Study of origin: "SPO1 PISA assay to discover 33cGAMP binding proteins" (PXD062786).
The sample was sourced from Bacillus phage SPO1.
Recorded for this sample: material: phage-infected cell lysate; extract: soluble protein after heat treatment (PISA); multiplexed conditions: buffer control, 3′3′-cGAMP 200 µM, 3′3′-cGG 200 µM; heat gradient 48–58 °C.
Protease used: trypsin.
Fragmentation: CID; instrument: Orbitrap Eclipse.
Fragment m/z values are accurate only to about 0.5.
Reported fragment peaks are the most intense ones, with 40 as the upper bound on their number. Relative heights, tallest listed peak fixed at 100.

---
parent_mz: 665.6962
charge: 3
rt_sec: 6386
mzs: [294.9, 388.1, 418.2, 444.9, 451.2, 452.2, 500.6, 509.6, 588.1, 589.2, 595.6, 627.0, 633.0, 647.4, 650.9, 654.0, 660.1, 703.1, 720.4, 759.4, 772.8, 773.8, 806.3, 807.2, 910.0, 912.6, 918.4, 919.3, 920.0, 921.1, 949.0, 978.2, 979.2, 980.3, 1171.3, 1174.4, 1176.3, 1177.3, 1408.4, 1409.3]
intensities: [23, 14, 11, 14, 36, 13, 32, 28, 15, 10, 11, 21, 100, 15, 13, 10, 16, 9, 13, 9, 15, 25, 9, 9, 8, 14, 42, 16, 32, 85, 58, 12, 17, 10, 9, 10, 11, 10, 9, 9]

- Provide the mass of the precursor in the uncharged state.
  Take the m/z, subtract 1.00728, multiply what remains by 3, and you get 1994.067 Da.

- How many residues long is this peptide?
  12 residues in total.

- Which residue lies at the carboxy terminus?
  It is lysine (K).

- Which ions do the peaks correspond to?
  418.2	b1
451.2	y1
452.2	y1 isotope
500.6	y6-NH3++ or y6-H2O++
509.6	y6++
588.1	y2
595.6	y8++
703.1	y3
772.8	b11++
806.3	b4
978.2	b6

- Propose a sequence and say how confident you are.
  [TMTpro]-LQFIGDENADHK[TMTpro]
How sure: 99%

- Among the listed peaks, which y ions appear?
  y1, y2, y3, y6 and y8.

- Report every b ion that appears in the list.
  b1, b4, b6 and b11.

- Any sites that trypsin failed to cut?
  It has none.

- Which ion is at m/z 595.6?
  m/z 595.6: y8++, the last 8 residues (GDENADHK), charge 2+.